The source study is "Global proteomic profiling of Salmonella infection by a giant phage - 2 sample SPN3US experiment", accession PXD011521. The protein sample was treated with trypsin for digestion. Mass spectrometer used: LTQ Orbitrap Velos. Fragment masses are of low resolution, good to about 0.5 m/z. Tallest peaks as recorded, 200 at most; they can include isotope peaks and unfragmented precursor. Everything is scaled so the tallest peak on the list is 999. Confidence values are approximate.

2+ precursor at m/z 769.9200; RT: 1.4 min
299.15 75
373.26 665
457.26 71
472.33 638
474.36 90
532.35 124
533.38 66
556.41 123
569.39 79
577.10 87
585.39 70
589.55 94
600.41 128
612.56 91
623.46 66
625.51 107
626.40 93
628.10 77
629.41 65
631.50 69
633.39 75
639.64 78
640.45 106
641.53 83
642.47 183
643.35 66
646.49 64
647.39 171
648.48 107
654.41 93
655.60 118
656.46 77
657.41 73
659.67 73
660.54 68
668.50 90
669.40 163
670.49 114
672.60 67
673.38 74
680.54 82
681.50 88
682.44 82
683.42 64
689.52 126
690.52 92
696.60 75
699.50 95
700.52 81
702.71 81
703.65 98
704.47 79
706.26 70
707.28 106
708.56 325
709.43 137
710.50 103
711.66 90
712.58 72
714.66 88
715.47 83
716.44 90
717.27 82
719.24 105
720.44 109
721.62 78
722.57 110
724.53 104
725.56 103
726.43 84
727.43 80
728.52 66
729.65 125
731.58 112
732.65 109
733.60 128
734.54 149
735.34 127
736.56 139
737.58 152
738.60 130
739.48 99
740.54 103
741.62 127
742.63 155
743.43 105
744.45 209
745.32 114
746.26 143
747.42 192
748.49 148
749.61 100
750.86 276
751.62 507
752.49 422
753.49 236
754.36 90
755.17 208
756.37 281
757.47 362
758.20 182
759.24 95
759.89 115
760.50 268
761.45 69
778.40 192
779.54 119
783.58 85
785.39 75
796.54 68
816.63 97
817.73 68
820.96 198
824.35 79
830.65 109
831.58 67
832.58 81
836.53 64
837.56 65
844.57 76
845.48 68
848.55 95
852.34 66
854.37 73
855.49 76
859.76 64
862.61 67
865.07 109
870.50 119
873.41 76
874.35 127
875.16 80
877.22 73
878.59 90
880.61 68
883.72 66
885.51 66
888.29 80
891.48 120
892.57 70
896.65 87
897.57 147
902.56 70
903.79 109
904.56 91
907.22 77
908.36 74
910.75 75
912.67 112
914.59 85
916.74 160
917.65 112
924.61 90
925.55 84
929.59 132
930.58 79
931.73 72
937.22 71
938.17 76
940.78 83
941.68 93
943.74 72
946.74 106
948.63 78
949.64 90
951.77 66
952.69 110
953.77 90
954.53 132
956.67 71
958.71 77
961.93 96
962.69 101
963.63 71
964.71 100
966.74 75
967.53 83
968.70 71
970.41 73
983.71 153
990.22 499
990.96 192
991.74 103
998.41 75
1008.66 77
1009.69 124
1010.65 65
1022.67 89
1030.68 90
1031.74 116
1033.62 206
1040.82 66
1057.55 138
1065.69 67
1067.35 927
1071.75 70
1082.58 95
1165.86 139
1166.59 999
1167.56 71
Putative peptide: (ac)-DAEVVLVEGLVPTR (prob. 0.90)
Modified residues: acetylation on the N-terminus; Molecular formula: C68H115N17O23; Precursor mass error: -6.3 ppm; Bonds covered: 7 of 13; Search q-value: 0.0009; Observed mass: 1537.825 Da
Fragment assignments:
y3 373.26
b4 457.26
y4 472.33
y5 585.39
y6 642.47
y6 isotope 643.35
b6 669.40
y8 870.50
b8 897.57
b9 954.53
y9 983.71
y10-17 1065.69
b11 1166.59
b11 isotope 1167.56